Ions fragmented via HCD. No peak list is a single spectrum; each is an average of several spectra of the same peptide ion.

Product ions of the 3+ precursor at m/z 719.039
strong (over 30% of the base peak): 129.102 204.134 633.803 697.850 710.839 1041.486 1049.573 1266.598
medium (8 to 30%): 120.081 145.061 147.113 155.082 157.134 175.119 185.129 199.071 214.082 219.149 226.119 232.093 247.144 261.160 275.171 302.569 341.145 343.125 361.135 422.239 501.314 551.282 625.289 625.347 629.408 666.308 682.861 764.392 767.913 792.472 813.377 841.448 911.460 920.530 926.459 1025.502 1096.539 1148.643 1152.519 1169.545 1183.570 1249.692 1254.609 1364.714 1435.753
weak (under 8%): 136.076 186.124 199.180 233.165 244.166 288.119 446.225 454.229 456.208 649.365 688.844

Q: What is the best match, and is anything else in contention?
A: SGSEIFVADTVEQYKNVLR 0.99

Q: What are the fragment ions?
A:
- 120.081: imm(F)
- 136.076: imm(Y)
- 145.061: b2+
- 175.119: y1+
- 214.082: b3-H2O+
- 232.093: b3+
- 288.119: ADT internal
- 343.125: b4-H2O+
- 361.135: b4+
- 456.208: b5-H2O+
- 501.314: y4+
- 625.347: y10++
- 629.408: y5+
- 682.861: y11++
- 767.913: y13++
- 792.472: y6+
- 841.448: y14++
- 920.530: y7+
- 1049.573: y8+
- 1148.643: y9+
- 1249.692: y10+
- 1364.714: y11+
- 1435.753: y12+

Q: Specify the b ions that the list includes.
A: b2, b3 and b4.

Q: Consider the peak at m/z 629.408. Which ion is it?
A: m/z 629.408 is y5+: the last 5 residues (KNVLR), charge 1+.

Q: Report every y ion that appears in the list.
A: y1, y4, y5, y6, y7, y8, y9, y10, y11, y12, y13 and y14.